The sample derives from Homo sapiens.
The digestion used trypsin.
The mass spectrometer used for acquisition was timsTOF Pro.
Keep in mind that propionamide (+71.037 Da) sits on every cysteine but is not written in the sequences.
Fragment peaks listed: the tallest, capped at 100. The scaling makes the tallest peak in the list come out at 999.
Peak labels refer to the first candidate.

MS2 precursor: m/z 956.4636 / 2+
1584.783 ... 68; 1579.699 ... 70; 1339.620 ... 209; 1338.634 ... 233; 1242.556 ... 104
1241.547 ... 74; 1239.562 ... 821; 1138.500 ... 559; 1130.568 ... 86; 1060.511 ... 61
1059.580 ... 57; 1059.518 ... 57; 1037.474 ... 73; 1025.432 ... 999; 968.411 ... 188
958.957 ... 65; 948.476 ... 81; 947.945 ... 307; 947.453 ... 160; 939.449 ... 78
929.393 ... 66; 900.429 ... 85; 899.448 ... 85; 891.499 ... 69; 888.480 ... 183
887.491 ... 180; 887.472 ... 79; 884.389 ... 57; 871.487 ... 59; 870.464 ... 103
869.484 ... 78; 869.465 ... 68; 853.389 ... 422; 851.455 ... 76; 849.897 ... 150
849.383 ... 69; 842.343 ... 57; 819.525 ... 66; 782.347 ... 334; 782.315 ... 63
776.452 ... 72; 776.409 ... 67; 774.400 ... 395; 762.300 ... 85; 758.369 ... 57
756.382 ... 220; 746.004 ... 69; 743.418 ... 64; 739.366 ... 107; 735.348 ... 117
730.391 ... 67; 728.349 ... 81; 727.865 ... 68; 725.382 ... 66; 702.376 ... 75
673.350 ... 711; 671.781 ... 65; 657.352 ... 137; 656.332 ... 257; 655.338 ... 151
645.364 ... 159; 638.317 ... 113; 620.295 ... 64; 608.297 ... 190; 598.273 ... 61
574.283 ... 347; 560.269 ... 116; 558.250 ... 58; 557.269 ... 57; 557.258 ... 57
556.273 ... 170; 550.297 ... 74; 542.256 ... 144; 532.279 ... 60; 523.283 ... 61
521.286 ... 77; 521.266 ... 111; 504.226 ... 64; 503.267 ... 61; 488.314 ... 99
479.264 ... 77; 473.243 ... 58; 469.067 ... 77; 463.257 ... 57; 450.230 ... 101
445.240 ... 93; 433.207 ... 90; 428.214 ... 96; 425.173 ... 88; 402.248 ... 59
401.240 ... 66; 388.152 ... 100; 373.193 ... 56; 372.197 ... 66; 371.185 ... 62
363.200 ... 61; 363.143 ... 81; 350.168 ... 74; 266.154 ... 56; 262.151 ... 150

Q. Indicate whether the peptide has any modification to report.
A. No, there is none to report.

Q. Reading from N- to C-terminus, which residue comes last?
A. Arginine, i.e. R.

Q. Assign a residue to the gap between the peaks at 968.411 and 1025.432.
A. The residue matching the gap of 57.021 is glycine (G), residue mass 57.021.

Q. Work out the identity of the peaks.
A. 262.151 y2 +SR, 363.200 y3 +T, 450.230 y4 +S, 521.266 y5 +A, 608.297 y6 +S, 782.347 y7 +C, 853.389 y8 +A, 968.411 y9 +D, 1025.432 y10 +G, 1138.500 y11 +L, 1239.562 y12 +T, 1338.634 y13 +V, 849.383 y17^2+, 574.283 b6, 673.350 b7 +V, 774.400 b8 +T, 887.491 b9 +L, 1059.518 b11 +GD, 1130.568 b12 +A, 433.207 y4-17, 428.214 b5-18, 556.273 b6-18, 557.258 b6-17, 655.338 b7-18, 656.332 b7-17, 756.382 b8-18, 869.465 b9-18, 870.464 b9-17, 947.453 prec-18^2+, 947.945 prec-17^2+

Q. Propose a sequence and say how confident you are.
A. LTSSGQVTLGDACSASTSR [near certain]